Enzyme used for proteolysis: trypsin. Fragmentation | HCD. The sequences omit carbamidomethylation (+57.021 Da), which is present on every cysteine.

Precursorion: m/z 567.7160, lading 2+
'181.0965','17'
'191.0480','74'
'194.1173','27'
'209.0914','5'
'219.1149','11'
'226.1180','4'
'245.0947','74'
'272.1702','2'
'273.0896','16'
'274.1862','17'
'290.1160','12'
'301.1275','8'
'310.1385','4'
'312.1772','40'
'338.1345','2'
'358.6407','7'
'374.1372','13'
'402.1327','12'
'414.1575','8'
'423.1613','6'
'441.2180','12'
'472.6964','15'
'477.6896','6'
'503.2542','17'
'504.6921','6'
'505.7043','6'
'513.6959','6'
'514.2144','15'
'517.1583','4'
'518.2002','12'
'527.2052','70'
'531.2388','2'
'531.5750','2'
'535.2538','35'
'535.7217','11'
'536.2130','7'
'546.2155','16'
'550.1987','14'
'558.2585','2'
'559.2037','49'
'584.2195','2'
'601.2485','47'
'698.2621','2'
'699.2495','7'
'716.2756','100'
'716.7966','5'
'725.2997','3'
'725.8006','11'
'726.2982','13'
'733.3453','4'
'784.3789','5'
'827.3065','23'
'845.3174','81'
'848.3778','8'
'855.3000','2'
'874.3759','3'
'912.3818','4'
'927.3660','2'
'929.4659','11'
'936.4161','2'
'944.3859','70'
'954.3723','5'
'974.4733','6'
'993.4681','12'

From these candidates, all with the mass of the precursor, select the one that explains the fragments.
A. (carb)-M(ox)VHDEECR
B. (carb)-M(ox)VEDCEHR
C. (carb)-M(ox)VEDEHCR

It's B: (carb)-M(ox)VEDCEHR. A count of matched b and y ions gives 6 for A, 12 for B and 10 for C.

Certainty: 0.99
Peak assignments:
* 312.1772 = y2+ +HR
* 441.2180 = y3+ +E
* 601.2485 = y4+ +C
* 301.1275 = y4++
* 716.2756 = y5+ +D
* 358.6407 = y5++
* 845.3174 = y6+ +E
* 423.1613 = y6++
* 944.3859 = y7+ +V
* 472.6964 = y7++
* 191.0480 = b1+ +(carb)-M(ox)
* 290.1160 = b2+ +V
* 584.2195 = y4-NH3+
* 698.2621 = y5-H2O+
* 699.2495 = y5-NH3+
* 827.3065 = y6-H2O+
* 414.1575 = y6-H2O++
* 927.3660 = y7-NH3+
* 226.1180 = b2-CH4SO+
* 535.7217 = precursor-CH4SO++
* 559.2037 = precursor-NH3++